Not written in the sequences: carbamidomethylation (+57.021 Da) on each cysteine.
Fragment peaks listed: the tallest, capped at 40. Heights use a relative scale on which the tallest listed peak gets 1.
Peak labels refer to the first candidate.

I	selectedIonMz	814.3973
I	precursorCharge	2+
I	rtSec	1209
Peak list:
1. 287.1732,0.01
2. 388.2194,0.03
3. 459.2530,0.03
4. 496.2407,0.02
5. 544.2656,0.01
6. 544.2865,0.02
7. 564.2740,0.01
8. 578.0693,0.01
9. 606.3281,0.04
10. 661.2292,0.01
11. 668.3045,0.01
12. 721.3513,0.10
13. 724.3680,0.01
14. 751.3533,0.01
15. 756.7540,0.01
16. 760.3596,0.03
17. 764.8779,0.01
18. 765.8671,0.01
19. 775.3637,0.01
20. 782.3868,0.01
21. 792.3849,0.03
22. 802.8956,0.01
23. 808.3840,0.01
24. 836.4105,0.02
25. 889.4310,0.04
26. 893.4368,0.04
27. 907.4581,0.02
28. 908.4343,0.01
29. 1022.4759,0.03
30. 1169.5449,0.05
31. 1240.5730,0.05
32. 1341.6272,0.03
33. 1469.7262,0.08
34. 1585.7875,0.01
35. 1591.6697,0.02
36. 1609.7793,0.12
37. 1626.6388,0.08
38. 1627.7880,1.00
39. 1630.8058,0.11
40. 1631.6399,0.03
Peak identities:
y4 496.2407
y6 +PQ 721.3513
y7 +A 792.3849
y8 +T 893.4368
y9 +E 1022.4759
y10 +F 1169.5449
y11 +A 1240.5730
y12 +T 1341.6272
y13 +K 1469.7262
b3 +TGK 287.1732
b4 +T 388.2194
b5 +A 459.2530
b6 +F 606.3281
b8 +ET 836.4105
b9 +A 907.4581
y7-17 775.3637
b9-18 889.4310
parent 1627.7880
Interpretation: TGKTAFETAPQYEGK
Confidence in the match: 99%
Formula: C72H110N18O25
Error: -5.5 ppm
Explained intensity: 73%
Bonds covered: 9 of 14
Protein match: Ketol-acid reductoisomerase (NADP(+)) (ilvC, P58256)
Protein's organism: Escherichia coli
Measured neutral mass: 1626.780 Da
Termini: one end was not made by the enzyme

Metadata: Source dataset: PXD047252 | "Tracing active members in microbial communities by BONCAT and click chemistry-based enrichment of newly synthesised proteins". The study covers Saccharomyces cerevisiae and Escherichia coli str. K-12 substr. W3110. The sample: extract: newly synthesised protein eluate (amino acid-blocked streptavidin beads). The digestion used trypsin. Mass spectrometer: Bruker Daltonics timsTOF series.